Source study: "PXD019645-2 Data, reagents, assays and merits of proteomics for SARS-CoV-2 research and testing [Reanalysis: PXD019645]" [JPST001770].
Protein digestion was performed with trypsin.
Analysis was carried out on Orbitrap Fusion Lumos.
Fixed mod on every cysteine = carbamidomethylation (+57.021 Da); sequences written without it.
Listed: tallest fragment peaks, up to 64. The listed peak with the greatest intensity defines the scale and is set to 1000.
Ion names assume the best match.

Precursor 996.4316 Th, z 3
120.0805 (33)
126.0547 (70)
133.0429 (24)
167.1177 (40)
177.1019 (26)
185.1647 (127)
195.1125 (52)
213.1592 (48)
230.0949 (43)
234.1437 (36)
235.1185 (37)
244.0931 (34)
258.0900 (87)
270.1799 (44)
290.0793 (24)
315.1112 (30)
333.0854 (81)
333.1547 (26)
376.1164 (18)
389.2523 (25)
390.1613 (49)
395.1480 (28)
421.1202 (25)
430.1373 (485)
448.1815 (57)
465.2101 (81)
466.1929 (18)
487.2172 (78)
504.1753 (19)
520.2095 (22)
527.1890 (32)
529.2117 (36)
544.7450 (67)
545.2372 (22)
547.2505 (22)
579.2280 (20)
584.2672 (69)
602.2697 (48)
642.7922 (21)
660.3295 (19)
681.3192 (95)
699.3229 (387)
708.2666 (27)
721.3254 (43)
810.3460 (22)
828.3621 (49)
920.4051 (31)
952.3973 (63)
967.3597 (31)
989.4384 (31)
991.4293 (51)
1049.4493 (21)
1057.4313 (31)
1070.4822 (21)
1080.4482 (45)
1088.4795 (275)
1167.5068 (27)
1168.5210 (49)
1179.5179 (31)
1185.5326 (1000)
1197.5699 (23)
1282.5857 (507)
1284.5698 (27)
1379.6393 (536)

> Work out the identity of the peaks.
1185.5326 y10
1379.6393 y12
1282.5857 y11
430.1373 internal PCGD
699.3229 y6
1088.4795 y9
185.1647 a2
681.3192 y6-H2O
258.0900 internal PC
333.0854 internal CGD
465.2101 y4
487.2172 y8-H2O++
584.2672 y5-H2O
544.7450 y9++
448.1815 y4-NH3
195.1125 internal PP
991.4293 y8
828.3621 y7
1168.5210 y10-NH3
602.2697 y5
213.1592 b2
1080.4482 b9
270.1799 b3
230.0949 internal PC-CO
721.3254 internal PPYEPH
167.1177 internal PP-CO
235.1185 internal PH
234.1437 y2
244.0931 internal QD
120.0805 imm(F)
527.1890 internal PCGDP
920.4051 b8
1179.5179 b10
315.1112 internal PCG
395.1480 internal PHC
1167.5068 y10-H2O
333.1547 internal GFQ
421.1202 internal MEC
290.0793 internal EC
133.0429 imm(C(cam))
810.3460 y7-H2O
1070.4822 y9-H2O
660.3295 b6
504.1753 internal QDME
376.1164 internal DME

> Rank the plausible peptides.
LVGFQDMECVPCGDPPPPYEPHCASK (near certain)